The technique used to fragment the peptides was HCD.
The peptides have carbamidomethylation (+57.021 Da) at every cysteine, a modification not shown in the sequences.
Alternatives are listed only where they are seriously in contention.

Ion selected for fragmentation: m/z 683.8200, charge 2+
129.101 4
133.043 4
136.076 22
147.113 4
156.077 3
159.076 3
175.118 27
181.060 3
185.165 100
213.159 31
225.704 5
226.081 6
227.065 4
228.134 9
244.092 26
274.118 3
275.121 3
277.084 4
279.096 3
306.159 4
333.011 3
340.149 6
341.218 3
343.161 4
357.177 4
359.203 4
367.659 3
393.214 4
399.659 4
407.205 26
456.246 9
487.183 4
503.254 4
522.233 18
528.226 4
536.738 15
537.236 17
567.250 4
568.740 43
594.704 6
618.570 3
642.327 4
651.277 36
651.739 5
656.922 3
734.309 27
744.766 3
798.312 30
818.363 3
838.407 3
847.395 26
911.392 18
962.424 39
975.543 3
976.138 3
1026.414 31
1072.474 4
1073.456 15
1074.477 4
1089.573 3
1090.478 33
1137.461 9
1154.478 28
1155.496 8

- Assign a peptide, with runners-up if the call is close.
  LVQDIM[Oxidation]EDTMR [firm]

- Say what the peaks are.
  175.118 y1+
306.159 y2+
407.205 y3+
522.233 y4+
651.277 y5+
798.312 y6+
399.659 y6++
911.392 y7+
1026.414 y8+
1154.478 y9+
213.159 b2+
341.218 b3+
456.246 b4+
734.309 y6-CH4SO+
367.659 y6-CH4SO++
847.395 y7-CH4SO+
962.424 y8-CH4SO+
1090.478 y9-CH4SO+
1137.461 y9-NH3+
568.740 y9-H2O++
185.165 a2+
228.134 int(VQ)
244.092 int(QD)
277.084 int(M[Oxidation]E)
343.161 int(VQD)
357.177 int(QDI)

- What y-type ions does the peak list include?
  y1, y2, y3, y4, y5, y6, y7, y8 and y9.

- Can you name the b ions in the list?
  b2, b3 and b4.

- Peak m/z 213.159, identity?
  At m/z 213.159: b2+, corresponding to the first 2 residues (LV), charge 1+.